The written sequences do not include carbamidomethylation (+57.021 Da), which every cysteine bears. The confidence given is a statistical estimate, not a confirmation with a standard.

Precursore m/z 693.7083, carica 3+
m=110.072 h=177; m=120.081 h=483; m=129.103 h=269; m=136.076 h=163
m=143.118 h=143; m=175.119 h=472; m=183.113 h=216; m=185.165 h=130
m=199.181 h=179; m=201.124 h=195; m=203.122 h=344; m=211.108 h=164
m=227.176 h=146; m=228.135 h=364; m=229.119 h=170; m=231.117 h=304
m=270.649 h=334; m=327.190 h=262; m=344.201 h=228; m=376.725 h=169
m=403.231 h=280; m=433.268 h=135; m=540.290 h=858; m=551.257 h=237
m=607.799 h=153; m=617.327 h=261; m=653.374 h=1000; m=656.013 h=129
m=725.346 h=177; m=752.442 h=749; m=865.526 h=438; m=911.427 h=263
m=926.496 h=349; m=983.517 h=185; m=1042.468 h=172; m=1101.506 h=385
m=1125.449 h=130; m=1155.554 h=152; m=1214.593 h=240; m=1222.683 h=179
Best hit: LNSGEDKIEDILVLHLDR
Estimated confidence: 99%
Lower-ranked matches: n/a
PTMs: none
Formula: C90H151N25O31
Calculated monoisotopic mass: 2078.1008 Da
Precursor error: +1.1 ppm
Matched intensity: 70%
Bonds covered: 10 of 17
Peak assignments: 175.12 [y1 +R], 403.23 [y3 +LD], 540.29 [y4 +H], 270.65 [y4++], 653.37 [y5 +L], 327.19 [y5++], 752.44 [y6 +V], 376.73 [y6++], 865.53 [y7 +L], 433.27 [y7++], 1222.68 [y10 +EDI], 926.50 [y16++], 983.52 [y17++ +N], 656.01 [y17+++], 228.14 [b2 +LN], 1101.51 [b10], 551.26 [b10++], 1214.59 [b11 +I], 607.80 [b11++], 211.11 [b2-NH3], 199.18 [IL-CO internal], 201.12 [DI-CO internal], 227.18 [IL internal], 229.12 [DI internal], 110.07 [imm. H]

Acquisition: Organism(s): Homo sapiens. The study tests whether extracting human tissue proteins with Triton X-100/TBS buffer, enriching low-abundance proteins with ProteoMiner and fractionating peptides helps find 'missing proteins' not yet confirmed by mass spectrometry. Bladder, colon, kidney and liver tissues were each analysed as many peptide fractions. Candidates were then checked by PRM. The sample: material: bladder tissue; method: LC-MS/MS, Q Exactive HF. MS2 fragmentation method: HCD.